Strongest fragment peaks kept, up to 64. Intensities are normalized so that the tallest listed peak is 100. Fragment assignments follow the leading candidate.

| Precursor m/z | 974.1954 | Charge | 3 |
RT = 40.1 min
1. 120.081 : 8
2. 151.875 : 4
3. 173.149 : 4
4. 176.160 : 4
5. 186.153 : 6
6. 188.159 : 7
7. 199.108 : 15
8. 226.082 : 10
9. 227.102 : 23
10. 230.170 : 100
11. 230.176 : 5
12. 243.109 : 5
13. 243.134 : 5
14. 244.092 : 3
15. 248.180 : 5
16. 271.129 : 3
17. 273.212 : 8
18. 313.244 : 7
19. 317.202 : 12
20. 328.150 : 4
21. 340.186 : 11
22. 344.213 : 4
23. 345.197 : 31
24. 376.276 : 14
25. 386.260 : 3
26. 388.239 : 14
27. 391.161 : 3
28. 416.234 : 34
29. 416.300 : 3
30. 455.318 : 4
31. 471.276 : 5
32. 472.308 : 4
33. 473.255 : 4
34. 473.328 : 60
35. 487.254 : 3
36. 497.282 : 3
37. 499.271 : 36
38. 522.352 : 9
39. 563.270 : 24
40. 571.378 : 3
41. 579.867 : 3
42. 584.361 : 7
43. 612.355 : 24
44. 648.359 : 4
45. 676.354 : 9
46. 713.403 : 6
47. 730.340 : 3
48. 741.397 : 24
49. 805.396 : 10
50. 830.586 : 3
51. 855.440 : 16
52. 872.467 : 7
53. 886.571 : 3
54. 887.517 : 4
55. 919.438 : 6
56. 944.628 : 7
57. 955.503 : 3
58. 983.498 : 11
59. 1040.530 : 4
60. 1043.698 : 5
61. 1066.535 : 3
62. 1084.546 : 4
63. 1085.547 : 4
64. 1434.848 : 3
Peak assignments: 376.28 is y1; 473.33 is y2; 830.59 is y3; 944.63 is y4; 1043.70 is y5; 522.35 is y5++; 579.87 is y6++; 345.20 is b1; 416.23 is b2; 563.27 is b3; 676.35 is b4; 805.40 is b5; 919.44 is b6; 455.32 is y2-H2O; 499.27 is b3-CH4SO; 612.36 is b4-CH4SO; 741.40 is b5-CH4SO; 855.44 is b6-CH4SO; 983.50 is b7-CH4SO; 1084.55 is b8-CH4SO; 317.20 is a1; 388.24 is a2; 648.36 is a4; 328.15 is int TPE; 340.19 is int PEL; 391.16 is int FQD; 487.25 is int PELF; 571.38 is int VNK(tmt); 730.34 is int PELFQD; 120.08 is F immonium; 230.17 is whole tag; 1085.55 is b8-CH4SO M+1
Putative IDs:
1. (tmt)-DAM(ox)LENQTPELFQDVNK(tmt)PK(tmt): 99%
Calculated monoisotopic mass: 2919.5620 Da; Error: +0.8 ppm; Source protein: Fatty acid synthase (Fasn, P12785); Position in protein: 1971-1989; Protein's organism: Rattus norvegicus; Neutral mass: 2919.564 Da

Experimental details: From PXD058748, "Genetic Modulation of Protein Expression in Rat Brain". The biological material was derived from Rattus norvegicus. The sample: material: whole brain. The proteins had been digested by trypsin. Fragment spectra were generated by HCD and measured on Orbitrap Fusion.